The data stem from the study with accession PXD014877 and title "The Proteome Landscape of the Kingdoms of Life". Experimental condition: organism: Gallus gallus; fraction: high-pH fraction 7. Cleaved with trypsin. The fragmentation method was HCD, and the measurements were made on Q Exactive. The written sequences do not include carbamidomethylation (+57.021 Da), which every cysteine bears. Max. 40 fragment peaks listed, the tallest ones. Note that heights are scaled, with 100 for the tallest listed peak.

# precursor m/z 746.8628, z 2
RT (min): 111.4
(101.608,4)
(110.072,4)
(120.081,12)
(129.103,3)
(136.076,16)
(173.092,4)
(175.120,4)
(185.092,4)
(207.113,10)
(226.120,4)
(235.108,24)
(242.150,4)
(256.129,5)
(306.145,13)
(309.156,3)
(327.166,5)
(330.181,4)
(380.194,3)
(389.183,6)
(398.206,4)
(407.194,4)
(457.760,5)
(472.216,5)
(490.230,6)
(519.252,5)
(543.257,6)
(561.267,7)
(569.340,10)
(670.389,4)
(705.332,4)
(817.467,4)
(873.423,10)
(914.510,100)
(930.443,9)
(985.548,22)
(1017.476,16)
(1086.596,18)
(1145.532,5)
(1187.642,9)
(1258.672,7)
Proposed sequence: FSLQSGPAWAGSER
Estimated confidence: 99%
Also possible: n/a
Chemical formula: C66H97N19O21; Mass error: +0.3 ppm; Intensity explained: 27%; Bonds covered: 8 of 13; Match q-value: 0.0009; Order taken from the database: F1-S2, P7-A8, A10-E13
Peak labels:
(101.608,4) [?]
(110.072,4) [?]
(120.081,12) [immonium F]
(129.103,3) [?]
(136.076,16) [?]
(173.092,4) [?]
(175.120,4) [y1]
(185.092,4) [?]
(207.113,10) [a2]
(226.120,4) [int. GPA]
(235.108,24) [b2]
(242.150,4) [?]
(256.129,5) [?]
(306.145,13) [?]
(309.156,3) [?]
(327.166,5) [?]
(330.181,4) [b3-H2O]
(380.194,3) [?]
(389.183,6) [?]
(398.206,4) [?]
(407.194,4) [?]
(457.760,5) [?]
(472.216,5) [?]
(490.230,6) [?]
(519.252,5) [y5]
(543.257,6) [?]
(561.267,7) [?]
(569.340,10) [?]
(670.389,4) [?]
(705.332,4) [y6]
(817.467,4) [?]
(873.423,10) [y8]
(914.510,100) [?]
(930.443,9) [y9]
(985.548,22) [?]
(1017.476,16) [y10]
(1086.596,18) [?]
(1145.532,5) [y11]
(1187.642,9) [?]
(1258.672,7) [?]